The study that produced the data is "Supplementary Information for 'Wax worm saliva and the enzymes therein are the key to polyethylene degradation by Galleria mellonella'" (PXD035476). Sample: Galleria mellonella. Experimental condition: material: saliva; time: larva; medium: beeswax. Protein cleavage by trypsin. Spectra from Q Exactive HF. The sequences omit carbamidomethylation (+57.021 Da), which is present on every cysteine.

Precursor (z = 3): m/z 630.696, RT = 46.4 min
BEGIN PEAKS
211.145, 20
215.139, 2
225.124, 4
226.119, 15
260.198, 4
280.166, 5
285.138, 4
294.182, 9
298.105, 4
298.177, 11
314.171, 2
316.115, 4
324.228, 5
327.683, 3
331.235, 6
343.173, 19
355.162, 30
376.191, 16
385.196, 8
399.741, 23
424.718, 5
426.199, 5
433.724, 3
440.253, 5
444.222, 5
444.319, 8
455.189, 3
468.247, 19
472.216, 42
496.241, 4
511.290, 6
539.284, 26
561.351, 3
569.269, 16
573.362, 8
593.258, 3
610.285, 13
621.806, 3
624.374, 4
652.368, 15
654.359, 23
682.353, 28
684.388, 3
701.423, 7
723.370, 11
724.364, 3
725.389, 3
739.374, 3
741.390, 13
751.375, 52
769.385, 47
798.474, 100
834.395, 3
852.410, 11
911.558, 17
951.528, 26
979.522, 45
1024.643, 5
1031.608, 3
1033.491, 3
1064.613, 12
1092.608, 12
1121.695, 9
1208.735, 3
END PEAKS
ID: RADEPISPLLPQEIAIK
Match confidence: 99%
Elemental formula: C85H144N22O26
Explained intensity: 88%
Cleavages seen: 13 of 16
Order not shown by the fragments: R1-D3, I16-K17
Fragment ions:
211.15  int. PI
226.12  int. PQ
260.20  y2
280.17  int. PIS-H2O
285.14  b5^2
298.11  int. ADE-H2O
298.18  int. PIS
314.17  int. EIA
316.12  int. ADE
324.23  int. PLL
331.24  y3
343.17  b3
355.16  int. PQE
376.19  b7-H2O^2
385.20  b7^2
399.74  y7^2
424.72  b8-H2O^2
433.72  b8^2
444.22  a4
444.32  y4
455.19  b4-NH3
468.25  int. LPQE
472.22  b4
539.28  int. PQEIA
561.35  y10^2
569.27  b5
573.36  y5
652.37  int. PQEIAI
654.36  a6
682.35  b6
684.39  y6-NH3
701.42  y6
741.39  a7
751.38  b7-H2O
769.39  b7
798.47  y7
911.56  y8
951.53  a9
979.52  b9
1024.64  y9
1064.61  a10
1092.61  b10
1121.70  y10
1208.74  y11